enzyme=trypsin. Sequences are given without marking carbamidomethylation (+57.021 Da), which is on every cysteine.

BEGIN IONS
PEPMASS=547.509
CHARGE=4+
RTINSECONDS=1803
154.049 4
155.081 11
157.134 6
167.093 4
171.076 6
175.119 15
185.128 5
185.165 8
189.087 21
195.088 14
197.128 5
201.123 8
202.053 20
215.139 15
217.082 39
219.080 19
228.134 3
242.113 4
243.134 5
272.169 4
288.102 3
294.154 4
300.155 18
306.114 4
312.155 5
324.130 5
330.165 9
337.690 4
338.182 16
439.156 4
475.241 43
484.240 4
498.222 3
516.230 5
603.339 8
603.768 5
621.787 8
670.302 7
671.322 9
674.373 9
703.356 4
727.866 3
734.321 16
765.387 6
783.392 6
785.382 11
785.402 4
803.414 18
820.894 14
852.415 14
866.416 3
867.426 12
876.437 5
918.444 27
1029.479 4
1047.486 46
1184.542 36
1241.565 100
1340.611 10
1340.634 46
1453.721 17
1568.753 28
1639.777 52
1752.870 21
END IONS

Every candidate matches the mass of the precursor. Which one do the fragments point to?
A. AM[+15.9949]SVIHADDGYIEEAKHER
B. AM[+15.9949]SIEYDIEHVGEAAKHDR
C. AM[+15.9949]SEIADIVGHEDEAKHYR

Answer: C (AM[+15.9949]SEIADIVGHEDEAKHYR). Counting the matched b and y ions gives 4 for A, 4 for B and 18 for C.

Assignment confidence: 99%
Fragment matches:
* 155.081 = b2-CH4SO
* 157.134 = internal IA-CO
* 167.093 = internal GH-CO
* 175.119 = y1
* 185.128 = internal IA
* 189.087 = internal SE-CO
* 195.088 = internal GH
* 215.139 = internal EI-CO
* 217.082 = internal SE
* 219.080 = b2
* 242.113 = b3-CH4SO
* 243.134 = internal EI
* 288.102 = b3-H2O
* 294.154 = internal VGH
* 300.155 = internal IAD
* 306.114 = b3
* 312.155 = internal SEI-H2O
* 324.130 = internal GHE
* 330.165 = internal SEI
* 337.690 = y5++
* 338.182 = y2
* 439.156 = internal GHED
* 475.241 = y3
* 484.240 = b5-CH4SO
* 603.339 = y4
* 670.302 = b7-CH4SO
* 674.373 = y5
* 783.392 = b8-CH4SO
* 785.402 = y6-H2O
* 803.414 = y6
* 918.444 = y7
* 1029.479 = y8-H2O
* 1047.486 = y8
* 1184.542 = y9
* 1241.565 = y10
* 1340.634 = y11
* 1453.721 = y12
* 1568.753 = y13
* 1639.777 = y14
* 1752.870 = y15